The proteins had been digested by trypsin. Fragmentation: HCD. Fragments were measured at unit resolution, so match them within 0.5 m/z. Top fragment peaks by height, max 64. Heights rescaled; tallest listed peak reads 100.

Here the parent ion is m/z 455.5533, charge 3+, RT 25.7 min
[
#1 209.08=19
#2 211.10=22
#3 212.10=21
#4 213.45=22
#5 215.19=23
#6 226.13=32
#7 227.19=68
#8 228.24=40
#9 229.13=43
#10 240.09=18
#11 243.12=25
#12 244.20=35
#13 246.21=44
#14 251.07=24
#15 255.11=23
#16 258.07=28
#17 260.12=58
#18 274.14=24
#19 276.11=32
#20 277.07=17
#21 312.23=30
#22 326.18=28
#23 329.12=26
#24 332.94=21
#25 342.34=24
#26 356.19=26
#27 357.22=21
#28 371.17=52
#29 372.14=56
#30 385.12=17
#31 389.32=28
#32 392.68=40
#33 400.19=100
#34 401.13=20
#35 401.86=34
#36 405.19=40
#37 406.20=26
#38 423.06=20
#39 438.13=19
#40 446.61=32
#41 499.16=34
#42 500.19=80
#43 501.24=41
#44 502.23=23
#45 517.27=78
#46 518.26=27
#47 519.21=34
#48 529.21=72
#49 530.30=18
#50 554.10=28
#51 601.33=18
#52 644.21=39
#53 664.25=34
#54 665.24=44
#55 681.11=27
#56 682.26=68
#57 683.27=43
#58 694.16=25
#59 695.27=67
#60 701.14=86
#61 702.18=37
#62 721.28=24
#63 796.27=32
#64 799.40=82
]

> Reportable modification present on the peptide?
None to report.

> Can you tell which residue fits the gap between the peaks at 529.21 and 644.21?
That is a gap of 115.00, so it matches aspartate (D) (residue mass 115.03).

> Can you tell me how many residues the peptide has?
A total of 12 residues.

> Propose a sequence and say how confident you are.
DRGAEDGFQEIK
ID confidence: confident
Could also be: none found

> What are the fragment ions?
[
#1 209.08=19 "?"
#2 211.10=22 "?"
#3 212.10=21 "?"
#4 213.45=22 "?"
#5 215.19=23 "?"
#6 226.13=32 "?"
#7 227.19=68 "?"
#8 228.24=40 "?"
#9 229.13=43 "?"
#10 240.09=18 "?"
#11 243.12=25 "y2-NH3"
#12 244.20=35 "a2"
#13 246.21=44 "?"
#14 251.07=24 "?"
#15 255.11=23 "b2-NH3"
#16 258.07=28 "?"
#17 260.12=58 "y2"
#18 274.14=24 "?"
#19 276.11=32 "?"
#20 277.07=17 "?"
#21 312.23=30 "?"
#22 326.18=28 "?"
#23 329.12=26 "b3"
#24 332.94=21 "?"
#25 342.34=24 "?"
#26 356.19=26 "?"
#27 357.22=21 "?"
#28 371.17=52 "?"
#29 372.14=56 "?"
#30 385.12=17 "?"
#31 389.32=28 "y3"
#32 392.68=40 "?"
#33 400.19=100 "b4"
#34 401.13=20 "b4 iso1"
#35 401.86=34 "?"
#36 405.19=40 "?"
#37 406.20=26 "?"
#38 423.06=20 "?"
#39 438.13=19 "?"
#40 446.61=32 "?"
#41 499.16=34 "?"
#42 500.19=80 "?"
#43 501.24=41 "?"
#44 502.23=23 "?"
#45 517.27=78 "y4"
#46 518.26=27 "y4 iso1"
#47 519.21=34 "y9^2+"
#48 529.21=72 "b5"
#49 530.30=18 "b5 iso1"
#50 554.10=28 "?"
#51 601.33=18 "?"
#52 644.21=39 "b6"
#53 664.25=34 "y5"
#54 665.24=44 "?"
#55 681.11=27 "?"
#56 682.26=68 "?"
#57 683.27=43 "?"
#58 694.16=25 "?"
#59 695.27=67 "?"
#60 701.14=86 "?"
#61 702.18=37 "?"
#62 721.28=24 "y6"
#63 796.27=32 "?"
#64 799.40=82 "?"
]

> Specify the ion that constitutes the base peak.
m/z: 400.19 | Ion: b4 | Description: the first 4 residues (DRGA), charge 1+